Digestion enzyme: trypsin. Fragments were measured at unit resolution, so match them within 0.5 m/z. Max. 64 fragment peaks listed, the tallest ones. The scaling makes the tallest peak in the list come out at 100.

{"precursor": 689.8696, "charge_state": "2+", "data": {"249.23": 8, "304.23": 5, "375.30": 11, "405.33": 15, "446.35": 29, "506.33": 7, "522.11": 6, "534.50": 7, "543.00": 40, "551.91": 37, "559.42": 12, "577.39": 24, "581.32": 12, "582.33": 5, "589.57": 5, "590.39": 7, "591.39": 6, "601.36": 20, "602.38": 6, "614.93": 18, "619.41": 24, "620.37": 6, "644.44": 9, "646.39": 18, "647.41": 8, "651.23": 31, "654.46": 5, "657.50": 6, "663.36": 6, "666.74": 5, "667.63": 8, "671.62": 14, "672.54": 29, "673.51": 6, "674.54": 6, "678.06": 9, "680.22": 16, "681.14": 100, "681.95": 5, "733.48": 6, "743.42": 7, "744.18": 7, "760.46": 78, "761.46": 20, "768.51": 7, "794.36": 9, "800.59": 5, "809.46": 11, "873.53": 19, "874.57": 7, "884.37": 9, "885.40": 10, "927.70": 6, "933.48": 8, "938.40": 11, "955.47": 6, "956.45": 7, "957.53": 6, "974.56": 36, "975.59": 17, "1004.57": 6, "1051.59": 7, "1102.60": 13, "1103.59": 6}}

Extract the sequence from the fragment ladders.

The 2+ precursor at m/z 689.8696 corresponds to a neutral mass of 1377.725 Da.

The y series goes from the C-terminus, and its starting value is water plus a proton (19.018):
y2 304.23: +285.21 = a mass that would fit E + R, or V + W
y3 375.30: +71.07 = A
y4 446.35: +71.05 = A
y5 559.42: +113.07 = L/I
y6 646.39: +86.97 = S
y7 760.46: +114.07 = N
y8 873.53: +113.07 = L/I
y9 974.56: +101.03 = T
y10 1102.60: +128.04 = K/Q
Last y -> MH+ (whole peptide): 276.13 = a mass that would fit E + F, or E + M(+15.99), or L/I + Y

Take a proton (1.007) as the start and read the b series from the N-terminus:
b ion 405.33: +404.32 = a stretch of undetermined residues
b ion 506.33: +101.00 = T
b ion 619.41: +113.08 = L/I
b ion 733.48: +114.07 = N
b ion 933.48: +200.00 = a mass that would fit A + E, or L/I + S, or T + V
b ion 1004.57: +71.09 = A
Subtract the last b ion from the whole peptide (MH+, less water): 356.15 = a stretch of undetermined residues

From these steps alone: <gap 276.13>(K/Q)TLNSLAA<gap 285.21>. L = Leu or Ile.

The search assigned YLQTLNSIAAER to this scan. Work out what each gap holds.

The gap of 276.13 is YL, calculated 276.147.
The gap of 285.21 is ER, calculated 285.144.
Peptide mass: 1377.725 Da (calculated).

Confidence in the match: 99%
Marked peaks:
304.23 y2+
375.30 y3+
446.35 y4+
559.42 y5+
646.39 y6+
760.46 y7+
873.53 y8+
974.56 y9+
1102.60 y10+
551.91 y10++
405.33 b3+
506.33 b4+
619.41 b5+
733.48 b6+
933.48 b8+
1004.57 b9+
743.42 y7-NH3+
543.00 y10-H2O++
601.36 b5-H2O+
249.23 a2+
681.14 precursor-H2O++
620.37 b5+ 13C
647.41 y6+ 13C
761.46 y7+ 13C
874.57 y8+ 13C
975.59 y9+ 13C
1103.59 y10+ 13C